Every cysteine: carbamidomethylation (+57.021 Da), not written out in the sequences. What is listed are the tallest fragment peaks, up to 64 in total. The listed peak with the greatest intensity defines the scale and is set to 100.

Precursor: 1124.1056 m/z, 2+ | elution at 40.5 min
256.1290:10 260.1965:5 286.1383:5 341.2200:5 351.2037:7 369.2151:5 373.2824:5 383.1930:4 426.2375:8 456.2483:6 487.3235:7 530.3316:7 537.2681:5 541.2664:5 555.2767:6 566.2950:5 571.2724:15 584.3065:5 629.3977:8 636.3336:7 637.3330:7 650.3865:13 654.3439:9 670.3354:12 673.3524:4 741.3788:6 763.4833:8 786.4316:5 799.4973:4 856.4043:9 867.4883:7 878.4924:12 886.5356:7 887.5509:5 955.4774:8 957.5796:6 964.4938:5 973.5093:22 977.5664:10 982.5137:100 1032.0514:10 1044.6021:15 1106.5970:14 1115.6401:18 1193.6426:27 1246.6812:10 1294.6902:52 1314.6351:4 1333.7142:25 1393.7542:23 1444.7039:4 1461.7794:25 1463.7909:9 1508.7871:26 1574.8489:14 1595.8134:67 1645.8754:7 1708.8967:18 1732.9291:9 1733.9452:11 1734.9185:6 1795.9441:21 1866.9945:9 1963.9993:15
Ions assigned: 1461.7794 y14, 1333.7142 y13, 1115.6401 y11, 1044.6021 y10, 1574.8489 y15, 1733.9452 y17 13C, 1246.6812 y12, 1032.0514 y21++, 1732.9291 y17, 426.2375 b5-H2O, 629.3977 y5, 886.5356 y8, 530.3316 y4, 1645.8754 y16, 957.5796 y9, 584.3065 b7-H2O, 786.4316 b9, 799.4973 y7, 673.3524 b8
Best hit: LASATASALQSMASASAVVLLER
Match confidence: very high
Modifications: none; Theoretical neutral mass: 2246.1940 Da; Error: +1.2 ppm; Cleavages seen: 14 of 22; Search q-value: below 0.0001; Source protein: diguanylate cyclase (MXAN_4463, Q1D3Y9); Residues: 151-173; Organism: Myxococcus xanthus; Neutral mass: 2246.197 Da; Residues the ladder does not order: L1-A2, S3-A6, A17-V18, L20-R23
Further peaks fit a co-eluting peptide: ADVPASLSDVTSEVDIYNLLK/2 at m/z 1125.08, with 260.1965 y2, 286.1383 b3, 373.2824 y3, 383.1930 b4, 487.3235 y4, 650.3865 y5, 654.3439 b7, 741.3788 b8, 856.4043 b9, 878.4924 y7, 955.4774 b10, 977.5664 y8, 1193.6426 y10, 1294.6902 y11, 1393.7542 y12, 1508.7871 y13, 1595.8134 y14, 1708.8967 y15

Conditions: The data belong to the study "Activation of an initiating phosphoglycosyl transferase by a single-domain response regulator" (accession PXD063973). Sample source (organism): Myxococcus xanthus DK 1622. The sample: strain: DK1622 background; material: cells. Cleavage enzyme: trypsin. Instrument = Orbitrap Exploris 480; fragmentation = HCD.